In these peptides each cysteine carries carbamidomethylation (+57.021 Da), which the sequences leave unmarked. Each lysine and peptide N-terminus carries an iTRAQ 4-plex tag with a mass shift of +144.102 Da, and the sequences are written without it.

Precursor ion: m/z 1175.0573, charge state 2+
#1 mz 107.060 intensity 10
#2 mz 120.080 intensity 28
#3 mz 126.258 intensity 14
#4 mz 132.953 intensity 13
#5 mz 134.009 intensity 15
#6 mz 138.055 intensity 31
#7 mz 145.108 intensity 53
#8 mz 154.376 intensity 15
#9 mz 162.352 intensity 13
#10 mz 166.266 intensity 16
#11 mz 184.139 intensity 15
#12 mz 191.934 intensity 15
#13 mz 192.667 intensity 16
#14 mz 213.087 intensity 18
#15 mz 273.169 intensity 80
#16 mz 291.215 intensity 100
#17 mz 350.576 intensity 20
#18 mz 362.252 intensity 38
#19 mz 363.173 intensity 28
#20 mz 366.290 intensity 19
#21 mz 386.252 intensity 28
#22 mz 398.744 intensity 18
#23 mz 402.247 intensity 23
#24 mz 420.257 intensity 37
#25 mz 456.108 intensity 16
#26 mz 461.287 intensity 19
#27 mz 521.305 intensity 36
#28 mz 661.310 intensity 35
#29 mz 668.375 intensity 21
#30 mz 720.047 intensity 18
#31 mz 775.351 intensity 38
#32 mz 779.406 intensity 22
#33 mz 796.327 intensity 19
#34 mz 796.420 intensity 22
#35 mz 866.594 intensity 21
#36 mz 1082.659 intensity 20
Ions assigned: 291.215: y1 +K; 420.257: y2 +E; 521.305: y3 +T; 668.375: y4 +F; 273.169: b1 +Q; 386.252: b2 +L; 661.310: b4 +CD; 775.351: b5 +N; 402.247: y2-H2O; 779.406: y5-NH3; 120.080: Imm-F; 145.108: intact tag
Matches:
1. QLCDNWETQSFQFTEK	99%
Error: +0.6 ppm
Explained intensity: 53%
Backbone bonds with an ion: 8 of 15
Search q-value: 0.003
Source protein: Membrane-spanning 4-domains, subfamily A, member 14 (Ms4a14, A0A087WSD2)
Location: 1018-1033
Measured neutral mass: 2348.100 Da

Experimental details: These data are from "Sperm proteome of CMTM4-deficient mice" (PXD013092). Sampled organism(s): Mus musculus. The sample: material: sperm; itraq mix: Cmtm4 knockout and wild type. Protein cleavage by trypsin. Source instrument: Q Exactive.